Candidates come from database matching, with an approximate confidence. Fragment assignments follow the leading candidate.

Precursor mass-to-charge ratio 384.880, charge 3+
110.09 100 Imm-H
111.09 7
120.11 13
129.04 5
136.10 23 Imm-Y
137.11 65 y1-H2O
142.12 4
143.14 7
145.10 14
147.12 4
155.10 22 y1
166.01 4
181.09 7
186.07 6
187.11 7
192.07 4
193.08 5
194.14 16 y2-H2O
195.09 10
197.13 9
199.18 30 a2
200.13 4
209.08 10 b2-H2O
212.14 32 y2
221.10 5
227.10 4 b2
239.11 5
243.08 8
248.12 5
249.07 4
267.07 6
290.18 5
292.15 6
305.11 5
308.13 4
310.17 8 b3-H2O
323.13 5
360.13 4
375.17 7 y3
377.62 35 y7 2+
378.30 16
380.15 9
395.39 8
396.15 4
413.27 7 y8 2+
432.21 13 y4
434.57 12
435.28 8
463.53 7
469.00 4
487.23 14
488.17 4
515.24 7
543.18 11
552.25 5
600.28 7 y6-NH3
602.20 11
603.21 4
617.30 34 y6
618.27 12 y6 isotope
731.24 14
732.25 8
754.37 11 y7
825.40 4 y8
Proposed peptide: LLTAHGQGYGK(+8.01) (confidence 99%)
Elemental formula: C45[13C]6H81N13[15N]2O15; Theoretical neutral mass: 1151.6179 Da; Bonds covered: 8 of 10; From protein: Trafficking protein particle complex subunit 12 (TRAPPC12, Q8WVT3); Precursor neutral mass: 1151.618 Da; Order not fixed by the main ion series: G6-Q7

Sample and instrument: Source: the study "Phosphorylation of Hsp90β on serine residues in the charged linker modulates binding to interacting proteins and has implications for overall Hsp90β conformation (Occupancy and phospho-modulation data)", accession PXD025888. Biological source: Homo sapiens. The instrument used was Orbitrap Fusion. The fragment scans are low resolution (about ±0.5 m/z).